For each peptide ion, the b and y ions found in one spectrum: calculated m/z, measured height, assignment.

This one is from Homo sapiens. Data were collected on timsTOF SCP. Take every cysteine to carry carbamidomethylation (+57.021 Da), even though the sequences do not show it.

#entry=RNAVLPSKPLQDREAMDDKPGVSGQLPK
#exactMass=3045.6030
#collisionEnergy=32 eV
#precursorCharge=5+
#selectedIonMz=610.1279
#Mass	rel_int	Ion
393.229	1000	y(8)^2
441.257	637	b(4)
505.803	952	y(10)^2
542.330	693	y(5)
554.341	718	b(5)
629.362	750	y(6)
738.426	742	b(7)
785.452	395	y(8)
866.521	444	b(8)
882.504	379	y(9)
$$$$

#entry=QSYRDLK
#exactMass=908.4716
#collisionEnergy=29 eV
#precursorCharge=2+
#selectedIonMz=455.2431
#Mass	rel_int	Ion
260.197	571	y(2)
375.224	655	y(3)
379.161	418	b(3)
531.325	446	y(4)
535.262	904	b(4)
650.289	1000	b(5)
694.388	927	y(5)
763.373	458	b(6)
781.420	384	y(6)
$$$$

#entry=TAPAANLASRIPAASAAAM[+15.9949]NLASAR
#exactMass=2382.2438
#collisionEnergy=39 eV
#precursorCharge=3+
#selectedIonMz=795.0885
#Mass	rel_int	Ion
333.188	982	y(3)
341.182	518	b(4)
517.309	393	y(5)
526.262	652	b(6)
539.769	750	y(11)^2
631.352	679	y(6)
639.346	571	b(7)
710.383	812	b(8)
778.388	723	y(7)
803.439	652	b(18)^2
849.425	625	y(8)
872.960	831	y(18)^2
920.462	804	y(9)
991.499	250	y(10)
1022.042	1000	y(21)^2
1057.560	205	y(22)^2
1078.531	696	y(11)
1106.087	571	y(23)^2
$$$$

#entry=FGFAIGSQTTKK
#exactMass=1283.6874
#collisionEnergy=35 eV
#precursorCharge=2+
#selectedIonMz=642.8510
#Mass	rel_int	Ion
352.166	520	b(3)
423.203	704	b(4)
477.303	540	y(4)
749.415	1000	y(7)
862.499	645	y(8)
933.536	678	y(9)
$$$$

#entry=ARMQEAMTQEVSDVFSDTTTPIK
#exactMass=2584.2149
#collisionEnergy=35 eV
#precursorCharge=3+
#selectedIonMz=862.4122
#Mass	rel_int	Ion
228.146	431	b(2)
260.197	356	y(2)
357.250	969	y(3)
359.186	581	b(3)
409.686	681	b(7)^2
458.297	413	y(4)
460.210	756	b(8)^2
487.245	500	b(4)
505.264	719	y(9)^2
524.239	419	b(9)^2
559.345	350	y(5)
588.760	1000	b(10)^2
612.311	644	y(11)^2
616.287	775	b(5)
638.295	956	b(11)^2
655.827	656	y(12)^2
660.393	369	y(6)
681.811	731	b(12)^2
687.324	525	b(6)
705.362	569	y(13)^2
739.324	969	b(13)^2
769.883	125	y(14)^2
775.420	213	y(7)
788.858	475	b(14)^2
818.365	394	b(7)
862.393	256	b(15)^2
862.452	562	y(8)
919.412	306	b(8)
1009.520	363	y(9)
1013.946	719	b(18)^2
1047.471	481	b(9)
1108.589	500	y(10)
1114.994	519	b(20)^2
1176.514	344	b(10)
1179.546	325	y(21)^2
1223.615	494	y(11)
1310.647	594	y(12)
$$$$

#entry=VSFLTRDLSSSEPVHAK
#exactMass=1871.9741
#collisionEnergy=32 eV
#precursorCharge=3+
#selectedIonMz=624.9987
#Mass	rel_int	Ion
551.330	914	y(5)
663.344	681	y(12)^2
680.373	879	y(6)
770.410	595	y(14)^2
843.944	957	y(15)^2
854.437	224	y(8)
887.460	1000	y(16)^2
941.469	457	y(9)
1019.552	448	b(9)
1106.584	483	b(10)
$$$$

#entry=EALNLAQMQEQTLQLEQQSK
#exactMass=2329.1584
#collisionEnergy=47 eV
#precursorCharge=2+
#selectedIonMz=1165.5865
#Mass	rel_int	Ion
234.145	584	y(2)
362.203	736	y(3)
428.214	421	b(4)
490.262	506	y(4)
541.298	1000	b(5)
612.335	365	b(6)
619.305	326	y(5)
732.389	438	y(6)
740.394	590	b(7)
860.447	635	y(7)
871.434	427	b(8)
973.531	388	y(8)
999.493	202	b(9)
1074.579	388	y(9)
1128.535	556	b(10)
1202.638	343	y(10)
1256.594	247	b(11)
1331.680	174	y(11)
1357.642	270	b(12)
1598.784	567	b(14)
$$$$

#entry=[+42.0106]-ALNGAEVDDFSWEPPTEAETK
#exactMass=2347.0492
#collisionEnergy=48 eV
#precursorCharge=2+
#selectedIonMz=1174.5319
#Mass	rel_int	Ion
248.160	511	y(2)
377.203	264	y(3)
398.203	174	b(4)
448.240	430	y(4)
469.241	328	b(5)
577.283	226	y(5)
598.283	379	b(6)
678.330	417	y(6)
697.352	366	b(7)
812.378	145	b(8)
872.436	1000	y(8)
927.405	294	b(9)
1001.479	332	y(9)
1074.474	183	b(10)
1161.506	81	b(11)
1187.558	43	y(10)
1274.590	243	y(11)
1421.658	89	y(12)
$$$$

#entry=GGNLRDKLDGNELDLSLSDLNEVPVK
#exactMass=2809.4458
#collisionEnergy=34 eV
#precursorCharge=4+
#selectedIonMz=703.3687
#Mass	rel_int	Ion
246.181	73	y(2)
342.177	196	b(4)
343.198	210	y(6)^2
343.234	629	y(3)
399.740	161	y(7)^2
442.302	533	y(4)
457.253	240	y(8)^2
485.259	191	b(9)^2
498.278	184	b(5)
500.769	203	y(9)^2
513.770	163	b(10)^2
557.311	208	y(10)^2
570.791	225	b(11)^2
571.345	182	y(5)
613.305	136	b(6)
635.313	591	b(12)^2
685.388	1000	y(6)
691.855	290	b(13)^2
741.400	121	b(7)
749.368	885	b(14)^2
798.472	514	y(7)
805.910	206	b(15)^2
835.946	150	y(15)^2
849.426	701	b(16)^2
854.484	145	b(8)
892.967	154	y(16)^2
905.968	299	b(17)^2
913.499	486	y(8)
949.484	103	b(18)^2
969.511	156	b(9)
1000.531	547	y(9)
1006.998	344	b(19)^2
1026.533	112	b(10)
1035.534	58	y(19)^2
1063.540	189	b(20)^2
1099.581	119	y(20)^2
1113.615	126	y(10)
1120.561	159	b(21)^2
1185.083	348	b(22)^2
1200.647	58	y(11)
1269.618	108	b(12)
1382.702	122	b(13)
$$$$

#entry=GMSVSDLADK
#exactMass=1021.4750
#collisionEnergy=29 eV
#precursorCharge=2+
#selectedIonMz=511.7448
#Mass	rel_int	Ion
262.140	176	y(2)
276.101	509	b(3)
333.177	1000	y(3)
375.170	233	b(4)
446.261	452	y(4)
561.288	498	y(5)
577.229	312	b(6)
648.320	882	y(6)
747.388	541	y(7)
761.350	136	b(8)
834.420	491	y(8)
$$$$

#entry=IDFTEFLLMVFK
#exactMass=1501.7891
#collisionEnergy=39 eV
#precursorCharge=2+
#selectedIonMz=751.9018
#Mass	rel_int	Ion
294.181	576	y(2)
376.187	842	b(3)
393.250	540	y(3)
524.290	1000	y(4)
637.374	813	y(5)
750.458	496	y(6)
753.345	353	b(6)
866.429	640	b(7)
897.527	259	y(7)
1026.569	518	y(8)
$$$$

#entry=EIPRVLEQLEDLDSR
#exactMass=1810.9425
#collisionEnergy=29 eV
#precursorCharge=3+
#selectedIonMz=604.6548
#Mass	rel_int	Ion
243.134	777	b(2)
377.178	884	y(3)
424.211	1000	y(7)^2
490.262	786	y(4)
605.289	839	y(5)
708.440	706	b(6)
734.332	411	y(6)
785.415	938	y(13)^2
837.483	544	b(7)
847.416	607	y(7)
1078.625	464	b(9)
$$$$

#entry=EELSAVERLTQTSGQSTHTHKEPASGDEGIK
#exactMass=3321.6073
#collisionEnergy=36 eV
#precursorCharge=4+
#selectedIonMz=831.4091
#Mass	rel_int	Ion
259.092	701	b(2)
437.219	1000	y(9)^2
446.261	114	y(4)
459.209	389	b(4)
530.246	671	b(5)
629.314	413	b(6)
758.357	353	b(7)
815.408	54	b(15)^2
847.411	551	y(16)^2
939.951	455	y(18)^2
983.467	785	y(19)^2
1033.990	413	y(20)^2
1098.020	479	y(21)^2
$$$$

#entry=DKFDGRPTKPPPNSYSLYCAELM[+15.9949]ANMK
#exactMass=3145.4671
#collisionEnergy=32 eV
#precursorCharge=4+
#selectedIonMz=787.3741
#Mass	rel_int	Ion
392.196	584	y(3)
426.701	758	y(7)^2
462.220	1000	y(8)^2
463.233	416	y(4)
523.275	893	b(9)^2
542.235	819	y(9)^2
610.269	980	y(5)
623.767	866	y(10)^2
723.353	691	y(6)
769.392	765	b(14)^2
852.395	429	y(7)
894.439	731	b(16)^2
923.432	423	y(8)
950.981	751	b(17)^2
954.420	60	y(16)^2
1032.513	651	b(18)^2
1083.463	369	y(9)
1148.047	765	b(20)^2
$$$$